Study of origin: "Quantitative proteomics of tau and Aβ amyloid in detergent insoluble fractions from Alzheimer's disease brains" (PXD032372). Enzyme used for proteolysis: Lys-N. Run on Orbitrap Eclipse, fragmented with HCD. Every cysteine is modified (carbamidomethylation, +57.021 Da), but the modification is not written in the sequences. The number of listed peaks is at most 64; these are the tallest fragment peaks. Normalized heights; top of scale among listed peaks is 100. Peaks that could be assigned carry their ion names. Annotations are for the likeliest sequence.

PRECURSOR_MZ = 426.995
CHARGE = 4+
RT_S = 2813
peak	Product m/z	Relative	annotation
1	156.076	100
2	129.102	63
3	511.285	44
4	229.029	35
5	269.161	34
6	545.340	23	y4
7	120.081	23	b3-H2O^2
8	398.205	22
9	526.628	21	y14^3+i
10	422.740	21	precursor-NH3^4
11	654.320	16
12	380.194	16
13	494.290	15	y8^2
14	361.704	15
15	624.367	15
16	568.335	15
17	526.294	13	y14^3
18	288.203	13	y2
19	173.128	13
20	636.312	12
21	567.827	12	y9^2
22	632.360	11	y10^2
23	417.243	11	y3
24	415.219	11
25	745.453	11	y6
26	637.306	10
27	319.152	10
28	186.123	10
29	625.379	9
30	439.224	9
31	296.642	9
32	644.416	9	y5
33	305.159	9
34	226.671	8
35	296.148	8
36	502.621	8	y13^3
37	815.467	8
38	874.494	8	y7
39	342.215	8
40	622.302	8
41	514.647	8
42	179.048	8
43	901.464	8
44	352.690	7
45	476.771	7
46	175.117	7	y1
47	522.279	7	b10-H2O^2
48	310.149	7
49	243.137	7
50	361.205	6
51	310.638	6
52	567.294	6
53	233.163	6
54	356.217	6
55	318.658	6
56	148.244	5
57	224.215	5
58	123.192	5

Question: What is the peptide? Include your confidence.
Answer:
#1 KAGGKEFLETVKELR | 99%

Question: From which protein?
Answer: Core histone macro-H2A.2 (MACROH2A2, Q9P0M6), residues 235 to 249.

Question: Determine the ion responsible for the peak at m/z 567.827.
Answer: The ion y9^2 accounts for m/z 567.827: the last 9 residues (FLETVKELR), charge 2+.

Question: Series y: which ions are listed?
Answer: y1, y2, y3, y4, y5, y6, y7, y8, y9, y10, y13 and y14.